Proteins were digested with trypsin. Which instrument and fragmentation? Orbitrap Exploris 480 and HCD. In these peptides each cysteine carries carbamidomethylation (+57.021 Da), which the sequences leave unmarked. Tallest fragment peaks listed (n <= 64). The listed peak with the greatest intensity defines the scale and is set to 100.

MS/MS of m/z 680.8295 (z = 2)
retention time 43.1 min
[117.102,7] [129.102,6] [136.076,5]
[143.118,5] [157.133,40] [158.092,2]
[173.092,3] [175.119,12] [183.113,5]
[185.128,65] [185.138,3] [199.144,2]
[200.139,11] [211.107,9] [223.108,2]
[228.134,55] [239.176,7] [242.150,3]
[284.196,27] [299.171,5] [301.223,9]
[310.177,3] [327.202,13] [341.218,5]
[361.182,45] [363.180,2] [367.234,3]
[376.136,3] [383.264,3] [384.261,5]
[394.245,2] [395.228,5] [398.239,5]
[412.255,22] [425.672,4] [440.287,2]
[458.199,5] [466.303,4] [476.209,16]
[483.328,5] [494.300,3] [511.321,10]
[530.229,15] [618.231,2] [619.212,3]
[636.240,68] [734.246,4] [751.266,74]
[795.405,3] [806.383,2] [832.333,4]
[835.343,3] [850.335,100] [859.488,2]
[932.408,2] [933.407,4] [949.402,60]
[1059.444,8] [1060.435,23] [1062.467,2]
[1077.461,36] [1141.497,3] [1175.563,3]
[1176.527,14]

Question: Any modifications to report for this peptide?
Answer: Yes, the peptide is modified: deamidation on N7 and deamidation on N9.

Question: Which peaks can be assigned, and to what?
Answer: y1 175.119 | y3 361.182 | y4 476.209 | y5 636.240 | y6 751.266 | y6++ 376.136 | y7 850.335 | y7++ 425.672 | y8 949.402 | y9 1077.461 | y10 1176.527 | b2 185.128 | b3 284.196 | b4 412.255 | b5 511.321 | y1-NH3 158.092 | y4-H2O 458.199 | y5-H2O 618.231 | y5-NH3 619.212 | y6-NH3 734.246 | y9-H2O 1059.444 | y9-NH3 1060.435 | y9-H2O++ 530.229 | b4-H2O 394.245 | b4-NH3 395.228 | b5-NH3 494.300 | a2 157.133 | a4 384.261 | a5 483.328 | internal-VV 199.144 | internal-VQ-CO 200.139 | internal-VQ 228.134 | internal-VQV 327.202 | internal-LVQ 341.218 | internal-LVQV 440.287

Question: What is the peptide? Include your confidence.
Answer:
#1 ALVQVVN[Deamidated]CN[Deamidated]GER: near certain, 99%

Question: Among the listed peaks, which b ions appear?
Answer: b2, b3, b4 and b5.

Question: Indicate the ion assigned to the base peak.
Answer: You are looking at y7 at m/z 850.335, which corresponds to the last 7 residues (VNCNGER), charge 1+.